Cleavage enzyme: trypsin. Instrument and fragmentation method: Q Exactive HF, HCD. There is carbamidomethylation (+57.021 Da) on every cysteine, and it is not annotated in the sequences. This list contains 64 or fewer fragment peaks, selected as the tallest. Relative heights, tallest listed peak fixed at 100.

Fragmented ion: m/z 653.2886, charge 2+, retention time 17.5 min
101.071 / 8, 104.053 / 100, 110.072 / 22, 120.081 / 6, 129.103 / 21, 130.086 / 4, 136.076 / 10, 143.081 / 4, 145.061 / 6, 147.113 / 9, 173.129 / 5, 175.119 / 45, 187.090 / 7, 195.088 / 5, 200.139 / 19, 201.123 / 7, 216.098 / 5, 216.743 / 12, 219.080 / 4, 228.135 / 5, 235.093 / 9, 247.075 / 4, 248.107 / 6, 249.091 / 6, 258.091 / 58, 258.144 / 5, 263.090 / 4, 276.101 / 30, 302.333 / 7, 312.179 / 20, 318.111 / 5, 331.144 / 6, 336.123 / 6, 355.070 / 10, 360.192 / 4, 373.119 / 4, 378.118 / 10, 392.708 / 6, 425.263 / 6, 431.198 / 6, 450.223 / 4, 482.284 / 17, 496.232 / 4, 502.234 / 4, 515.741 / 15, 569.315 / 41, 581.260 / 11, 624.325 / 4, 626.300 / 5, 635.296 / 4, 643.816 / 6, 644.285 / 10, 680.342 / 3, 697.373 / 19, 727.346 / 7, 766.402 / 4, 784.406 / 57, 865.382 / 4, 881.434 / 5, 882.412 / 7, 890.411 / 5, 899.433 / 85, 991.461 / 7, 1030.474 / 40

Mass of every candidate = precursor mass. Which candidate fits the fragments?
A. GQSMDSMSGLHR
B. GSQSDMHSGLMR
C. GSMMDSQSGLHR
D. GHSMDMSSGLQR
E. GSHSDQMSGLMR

Which one? C, GSMMDSQSGLHR.

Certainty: 99%
Fragment matches: 101.071 (Imm-Q) | 104.053 (Imm-M) | 110.072 (Imm-H) | 145.061 (b2) | 175.119 (y1) | 216.098 (internal-SQ) | 219.080 (internal-SM) | 235.093 (internal-MM-CO) | 247.075 (internal-MD) | 248.107 (a3) | 258.091 (b3-H2O) | 258.144 (internal-SGL) | 263.090 (internal-MM) | 276.101 (b3) | 312.179 (y2) | 378.118 (internal-MMD) | 392.708 (y7++) | 425.263 (y3) | 450.223 (y8++) | 482.284 (y4) | 515.741 (y9++) | 569.315 (y5) | 581.260 (y10++) | 644.285 (prec-H2O++) | 680.342 (y6-NH3) | 697.373 (y6) | 766.402 (y7-H2O) | 784.406 (y7) | 882.412 (y8-NH3) | 899.433 (y8) | 1030.474 (y9)